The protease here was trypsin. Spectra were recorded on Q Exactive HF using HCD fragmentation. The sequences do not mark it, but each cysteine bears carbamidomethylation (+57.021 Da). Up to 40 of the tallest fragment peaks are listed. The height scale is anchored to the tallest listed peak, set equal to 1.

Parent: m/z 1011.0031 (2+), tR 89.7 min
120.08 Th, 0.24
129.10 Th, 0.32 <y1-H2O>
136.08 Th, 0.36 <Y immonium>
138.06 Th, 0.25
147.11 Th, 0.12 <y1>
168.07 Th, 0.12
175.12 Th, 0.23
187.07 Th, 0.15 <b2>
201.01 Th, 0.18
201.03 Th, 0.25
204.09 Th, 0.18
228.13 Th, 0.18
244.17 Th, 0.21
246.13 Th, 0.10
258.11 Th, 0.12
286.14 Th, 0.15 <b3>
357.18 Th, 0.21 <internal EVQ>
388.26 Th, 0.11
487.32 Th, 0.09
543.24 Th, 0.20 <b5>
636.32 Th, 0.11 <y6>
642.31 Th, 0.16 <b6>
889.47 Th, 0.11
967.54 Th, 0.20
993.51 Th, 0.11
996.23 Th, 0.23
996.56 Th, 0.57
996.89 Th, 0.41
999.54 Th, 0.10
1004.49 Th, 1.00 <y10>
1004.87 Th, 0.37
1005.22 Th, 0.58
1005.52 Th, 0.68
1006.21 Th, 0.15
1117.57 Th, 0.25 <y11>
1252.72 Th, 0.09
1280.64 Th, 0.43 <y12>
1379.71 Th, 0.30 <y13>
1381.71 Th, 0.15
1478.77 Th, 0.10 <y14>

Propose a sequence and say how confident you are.
GEVQEVVYLPAAESSESVK
Confidence in the match: 99%

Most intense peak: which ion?
You are looking at y10 at m/z 1004.49, which corresponds to the last 10 residues (PAAESSESVK), charge 1+.

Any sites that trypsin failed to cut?
None present.

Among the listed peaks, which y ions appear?
y1, y6, y10, y11, y12, y13 and y14.

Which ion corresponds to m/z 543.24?
The ion observed at m/z 543.24 is b5. It represents the first 5 residues (GEVQE), charge 1+.